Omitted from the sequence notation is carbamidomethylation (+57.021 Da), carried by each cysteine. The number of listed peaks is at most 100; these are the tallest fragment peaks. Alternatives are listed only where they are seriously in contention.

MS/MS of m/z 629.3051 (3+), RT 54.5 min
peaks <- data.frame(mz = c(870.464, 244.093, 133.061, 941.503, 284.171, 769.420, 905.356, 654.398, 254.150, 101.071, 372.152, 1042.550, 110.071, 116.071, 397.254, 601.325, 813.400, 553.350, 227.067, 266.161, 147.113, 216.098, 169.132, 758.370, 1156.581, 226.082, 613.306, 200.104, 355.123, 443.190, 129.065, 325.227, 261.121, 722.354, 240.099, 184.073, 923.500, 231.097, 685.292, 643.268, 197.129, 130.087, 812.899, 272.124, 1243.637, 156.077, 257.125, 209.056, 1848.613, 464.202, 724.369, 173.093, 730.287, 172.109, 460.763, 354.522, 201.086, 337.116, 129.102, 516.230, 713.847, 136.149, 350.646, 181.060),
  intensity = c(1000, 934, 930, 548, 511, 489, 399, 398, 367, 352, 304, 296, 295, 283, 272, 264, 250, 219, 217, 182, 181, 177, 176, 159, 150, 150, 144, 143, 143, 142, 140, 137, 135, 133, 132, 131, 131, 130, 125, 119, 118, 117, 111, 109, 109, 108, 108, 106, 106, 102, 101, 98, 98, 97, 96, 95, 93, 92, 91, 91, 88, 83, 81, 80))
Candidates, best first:
1. DQQAGE[+14.0157]SNTATDTGVIHK, 0.90
Mods: methylation on E6 | Calculated monoisotopic mass: 1884.8813 Da | Explained intensity: 67% | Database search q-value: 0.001 | Protein match: Mitochondrial escape protein 2 (YME2, P32843) | Observed mass: 1884.893 Da | Residues the ladder does not order: D1-Q2, G5-E6, G14-V15
Assigned peaks: 101.07 is imm Q; 110.07 is imm H; 129.07 is AG internal; 129.10 is y1-H2O+; 130.09 is y1-NH3+; 147.11 is y1+; 172.11 is QA-CO internal; 173.09 is TA internal; 200.10 is QA internal; 201.09 is GE[+14.0157] internal; 216.10 is a2+; 226.08 is b2-H2O+; 227.07 is b2-NH3+; 231.10 is E[+14.0157]S internal; 244.09 is b2+; 257.13 is QQ internal; 266.16 is y2-H2O+; 272.12 is AGE[+14.0157] internal; 284.17 is y2+; 355.12 is b3-NH3+; 372.15 is b3+; 397.25 is y3+; 443.19 is b4+; 553.35 is y5+; 613.31 is y12-H2O++; 643.27 is b6+; 654.40 is y6+; 713.85 is y14-NH3++; 722.35 is y14++; 730.29 is b7+; 769.42 is y7+; 812.90 is y16-H2O++; 813.40 is y16-NH3++; 870.46 is y8+; 923.50 is y9-H2O+; 941.50 is y9+; 1042.55 is y10+; 1156.58 is y11+; 1243.64 is y12+

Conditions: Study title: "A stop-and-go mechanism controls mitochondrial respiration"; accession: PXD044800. The sample under study is from Saccharomyces cerevisiae. Conditions of this sample: material: mitochondria. Proteolysis was carried out with trypsin. The instrument in this experiment was Orbitrap Exploris 480.